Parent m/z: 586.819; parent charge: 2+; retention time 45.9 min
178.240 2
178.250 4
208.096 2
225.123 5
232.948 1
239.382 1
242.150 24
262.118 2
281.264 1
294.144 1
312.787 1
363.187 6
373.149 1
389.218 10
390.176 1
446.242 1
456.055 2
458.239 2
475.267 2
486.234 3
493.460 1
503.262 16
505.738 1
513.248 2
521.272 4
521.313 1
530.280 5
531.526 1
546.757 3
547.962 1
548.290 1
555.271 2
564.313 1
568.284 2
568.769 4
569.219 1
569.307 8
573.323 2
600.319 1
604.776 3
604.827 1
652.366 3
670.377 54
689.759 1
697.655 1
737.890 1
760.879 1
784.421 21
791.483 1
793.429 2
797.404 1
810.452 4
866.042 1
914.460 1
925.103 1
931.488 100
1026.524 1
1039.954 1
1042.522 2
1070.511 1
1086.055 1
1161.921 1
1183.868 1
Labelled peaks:
225.123: b2-NH3
242.150: b2
262.118: FN internal
363.187: y3
389.218: b3
390.176: QFN internal
475.267: a4
486.234: b4-NH3
503.262: b4
521.272: y9-H2O++
530.280: y9++
573.323: y5
600.319: b5
652.366: y6-H2O
670.377: y6
784.421: y7
793.429: b7-NH3
810.452: b7
914.460: y8-NH3
931.488: y8
1026.524: b9
1042.522: y9-NH3
Peptide candidates:
* IQFNPPLSEK (prob. 99%)
Formula: C54H85N13O16
Monoisotopic mass: 1171.6237 Da
Bonds covered: 7 of 9
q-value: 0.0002
Protein: Lysine-specific histone demethylase 2 (KDM1B, Q8NB78)
Precursor neutral mass: 1171.623 Da
Residues whose order the peaks leave open: P6-L7, S8-E9

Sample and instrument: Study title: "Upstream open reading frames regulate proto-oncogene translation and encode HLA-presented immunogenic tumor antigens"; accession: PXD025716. Sample species: Homo sapiens. Sample details: material: CD34-enriched hematopoietic progenitor cells from mobilized blood; clinical group: benign (no hematological malignancy); extract: HLA class I peptides (W6/32 immunoaffinity); method: nano-LC-MS/MS, Orbitrap Fusion Lumos, CID, positive. Undigested sample; no protease applied. Tandem mass spectra were obtained by CID.